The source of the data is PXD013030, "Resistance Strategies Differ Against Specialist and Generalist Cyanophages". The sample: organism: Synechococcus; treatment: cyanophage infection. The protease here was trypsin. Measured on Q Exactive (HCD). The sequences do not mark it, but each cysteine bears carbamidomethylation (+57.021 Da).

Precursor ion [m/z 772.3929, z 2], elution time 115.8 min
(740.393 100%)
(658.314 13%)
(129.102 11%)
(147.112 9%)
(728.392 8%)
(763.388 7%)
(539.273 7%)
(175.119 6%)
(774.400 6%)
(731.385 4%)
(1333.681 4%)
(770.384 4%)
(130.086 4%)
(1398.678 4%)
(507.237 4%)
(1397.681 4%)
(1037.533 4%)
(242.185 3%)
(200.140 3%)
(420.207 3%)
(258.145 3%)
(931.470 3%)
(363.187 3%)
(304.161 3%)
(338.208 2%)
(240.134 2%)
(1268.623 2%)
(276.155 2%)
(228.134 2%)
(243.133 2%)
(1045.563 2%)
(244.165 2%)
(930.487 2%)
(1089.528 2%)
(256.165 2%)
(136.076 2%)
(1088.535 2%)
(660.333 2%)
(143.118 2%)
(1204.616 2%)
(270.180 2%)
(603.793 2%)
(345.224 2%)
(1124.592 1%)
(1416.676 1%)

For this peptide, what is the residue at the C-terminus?
Residue: lysine (K).

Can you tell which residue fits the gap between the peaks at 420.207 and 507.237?
The gap amounts to 87.030; the matching residue is serine (S) at residue mass 87.032.

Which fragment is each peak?
740.393 -> precursor-CH4SO²⁺; 129.102 -> y1-H2O; 147.112 -> y1; 763.388 -> precursor-H2O²⁺; 539.273 -> y10²⁺; 774.400 -> y8; 770.384 -> b6; 130.086 -> y1-NH3; 1398.678 -> b13 isotope; 507.237 -> y5; 1397.681 -> b13; 1037.533 -> b9; 420.207 -> y4; 258.145 -> y2-H2O; 363.187 -> y3; 338.208 -> b3; 1268.623 -> b12; 276.155 -> y2; 930.487 -> y9; 660.333 -> y12²⁺; 603.793 -> y11²⁺; 1124.592 -> b10

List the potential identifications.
{"(-17.03)-QLLEM(+15.99)RPGLSGSEK": "99%"}

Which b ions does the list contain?
b3, b6, b9, b10, b12 and b13.

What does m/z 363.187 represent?
Peak m/z 363.187 -> y3: the last 3 residues (SEK), charge 1+.